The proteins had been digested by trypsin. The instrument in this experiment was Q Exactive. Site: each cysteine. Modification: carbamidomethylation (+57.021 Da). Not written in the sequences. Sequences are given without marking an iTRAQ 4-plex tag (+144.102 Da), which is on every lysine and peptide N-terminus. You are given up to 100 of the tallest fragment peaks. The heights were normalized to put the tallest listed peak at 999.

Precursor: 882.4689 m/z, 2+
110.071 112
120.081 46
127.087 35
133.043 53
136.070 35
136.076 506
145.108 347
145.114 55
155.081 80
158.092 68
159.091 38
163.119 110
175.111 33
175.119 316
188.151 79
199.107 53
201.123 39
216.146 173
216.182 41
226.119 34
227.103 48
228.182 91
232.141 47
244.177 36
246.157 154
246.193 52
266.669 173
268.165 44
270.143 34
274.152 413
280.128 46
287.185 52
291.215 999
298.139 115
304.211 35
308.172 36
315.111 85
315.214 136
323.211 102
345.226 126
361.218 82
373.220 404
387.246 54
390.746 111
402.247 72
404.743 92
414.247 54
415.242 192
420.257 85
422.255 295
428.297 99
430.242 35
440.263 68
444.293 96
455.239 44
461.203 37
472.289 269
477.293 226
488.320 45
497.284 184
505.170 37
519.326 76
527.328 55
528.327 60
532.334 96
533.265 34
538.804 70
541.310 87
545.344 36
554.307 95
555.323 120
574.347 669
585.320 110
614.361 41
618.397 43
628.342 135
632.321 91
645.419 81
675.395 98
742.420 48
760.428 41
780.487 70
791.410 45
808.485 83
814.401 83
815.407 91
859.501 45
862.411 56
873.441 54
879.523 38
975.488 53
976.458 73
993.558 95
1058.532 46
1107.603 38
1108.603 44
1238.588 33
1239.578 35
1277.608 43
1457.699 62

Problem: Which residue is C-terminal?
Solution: Lysine, symbol K.

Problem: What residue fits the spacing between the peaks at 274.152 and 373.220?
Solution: A difference of 99.068 is observed; it matches valine (V), residue mass 99.068.

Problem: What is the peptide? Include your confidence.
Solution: EVVCTENLTPWK
Certainty: 0.99

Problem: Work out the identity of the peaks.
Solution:
133.043  imm(C(cam))
145.108  tag ion
159.091  imm(W)
246.157  a1
274.152  b1
291.215  y1
345.226  a2
373.220  b2
444.293  a3
472.289  b3
477.293  y2
505.170  int(CTEN)
574.347  y3
632.321  b4
675.395  y4
862.411  b6
976.458  b7

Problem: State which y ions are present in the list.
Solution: y1, y2, y3 and y4.

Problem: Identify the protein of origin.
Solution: GPI-anchor transamidase component PIGT (Pigt, Q8BXQ2), residues 183 to 194.

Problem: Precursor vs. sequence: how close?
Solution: We calculate m/z 882.4656, so the error is +3.7 ppm.

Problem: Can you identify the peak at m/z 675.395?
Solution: That peak, m/z 675.395, is y4: the last 4 residues (TPWK), charge 1+.